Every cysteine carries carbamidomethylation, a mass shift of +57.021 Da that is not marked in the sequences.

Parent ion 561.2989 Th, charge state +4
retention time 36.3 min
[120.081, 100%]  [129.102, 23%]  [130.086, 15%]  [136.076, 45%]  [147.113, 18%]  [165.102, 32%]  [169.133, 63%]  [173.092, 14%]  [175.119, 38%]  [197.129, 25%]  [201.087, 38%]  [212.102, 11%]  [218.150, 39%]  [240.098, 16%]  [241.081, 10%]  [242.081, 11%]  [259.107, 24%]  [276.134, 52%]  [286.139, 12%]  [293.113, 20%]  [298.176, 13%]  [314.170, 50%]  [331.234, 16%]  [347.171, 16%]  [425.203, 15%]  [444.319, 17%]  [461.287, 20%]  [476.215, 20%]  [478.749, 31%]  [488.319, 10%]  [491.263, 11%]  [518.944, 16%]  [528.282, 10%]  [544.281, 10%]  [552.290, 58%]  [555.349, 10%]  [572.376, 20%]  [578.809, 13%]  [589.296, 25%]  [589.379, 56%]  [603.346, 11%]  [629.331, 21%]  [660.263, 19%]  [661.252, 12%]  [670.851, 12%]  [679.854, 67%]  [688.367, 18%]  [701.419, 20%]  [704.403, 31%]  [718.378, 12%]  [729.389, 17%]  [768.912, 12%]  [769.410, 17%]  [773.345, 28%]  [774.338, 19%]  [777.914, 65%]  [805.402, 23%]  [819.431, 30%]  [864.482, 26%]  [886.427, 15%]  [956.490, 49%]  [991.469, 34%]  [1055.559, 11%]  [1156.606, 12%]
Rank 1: FQAEIVPVTTTVHDDKGTKR
Reliability: 99%
Precursor mass error: -3.9 ppm | Protein match: 3-ketoacyl-CoA thiolase, peroxisomal (ACAA1, P09110) | Location: 219-238 | Protein's organism: Homo sapiens | Measured neutral mass: 2241.166 Da
Fragment ions: immonium F (120.081) | internal AE-28 (173.092) | y1 (175.119) | y5^3+ (197.129) | internal AE (201.087) | b2-17 (259.107) | b2 (276.134) | internal PVT (298.176) | internal AEI (314.170) | b3 (347.171) | y4 (461.287) | b4 (476.215) | y8^2+ (478.749) | y14^3+ (518.944) | y9^2+ (528.282) | y10^2+ (578.809) | b5 (589.296) | y5 (589.379) | y11^2+ (629.331) | y12-18^2+ (670.851) | y12^2+ (679.854) | b6 (688.367) | y6 (704.403) | y13^2+ (729.389) | y14-18^2+ (768.912) | y14-18^2+ 13C (769.410) | y14^2+ (777.914) | y7 (819.431) | y8 (956.490) | y9 (1055.559) | y10 (1156.606)

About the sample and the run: The sample derives from Homo sapiens. Tandem mass spectra were obtained by HCD.